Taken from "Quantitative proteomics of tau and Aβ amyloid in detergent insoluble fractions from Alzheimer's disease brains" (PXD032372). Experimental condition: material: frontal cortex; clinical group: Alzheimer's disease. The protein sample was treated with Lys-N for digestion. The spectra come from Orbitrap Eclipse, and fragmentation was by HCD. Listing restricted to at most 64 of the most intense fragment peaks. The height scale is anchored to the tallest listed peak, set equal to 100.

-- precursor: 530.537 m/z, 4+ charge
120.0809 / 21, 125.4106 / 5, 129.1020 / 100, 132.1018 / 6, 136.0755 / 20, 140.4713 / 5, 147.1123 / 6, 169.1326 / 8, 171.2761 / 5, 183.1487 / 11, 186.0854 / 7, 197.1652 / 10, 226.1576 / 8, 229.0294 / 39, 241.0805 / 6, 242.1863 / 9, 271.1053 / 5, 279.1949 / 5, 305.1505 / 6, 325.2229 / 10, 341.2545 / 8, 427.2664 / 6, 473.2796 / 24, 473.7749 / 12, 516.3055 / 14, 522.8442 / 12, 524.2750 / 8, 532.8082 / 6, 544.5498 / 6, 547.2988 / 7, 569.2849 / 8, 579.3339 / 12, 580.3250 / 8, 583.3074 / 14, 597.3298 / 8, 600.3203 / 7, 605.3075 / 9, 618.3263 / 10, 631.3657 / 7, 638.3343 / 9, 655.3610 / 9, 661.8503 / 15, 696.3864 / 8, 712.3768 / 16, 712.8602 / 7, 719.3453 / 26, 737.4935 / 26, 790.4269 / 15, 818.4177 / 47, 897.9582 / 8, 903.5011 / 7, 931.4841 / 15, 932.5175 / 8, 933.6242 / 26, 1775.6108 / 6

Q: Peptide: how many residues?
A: The peptide is 17 residues long.

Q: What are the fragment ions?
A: 147.1123 -> y1 +K, 532.8082 -> y8++, 597.3298 -> y9++ +E, 661.8503 -> y10++ +E, 712.3768 -> y11++ +T, 897.9582 -> y14++ +EEL, 226.1576 -> b2 +KP, 325.2229 -> b3 +V, 583.3074 -> b5 +EE, 696.3864 -> b6 +L, 129.1020 -> y1-H2O, 242.1863 -> y2-H2O, 136.0755 -> Y immonium

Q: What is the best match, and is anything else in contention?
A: KPVEELTEEEKYVRELK
Confidence: 99%
Other possibilities: n/a

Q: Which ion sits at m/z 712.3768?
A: The peak at m/z 712.3768 comes from y11++, that is, the last 11 residues (TEEEKYVRELK), charge 2+.

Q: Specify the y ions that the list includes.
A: y1, y8, y9, y10, y11 and y14.

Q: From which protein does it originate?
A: Small ribosomal subunit protein uS7m (MRPS7, Q9Y2R9), residues 53 to 69.

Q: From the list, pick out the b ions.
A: b2, b3, b5 and b6.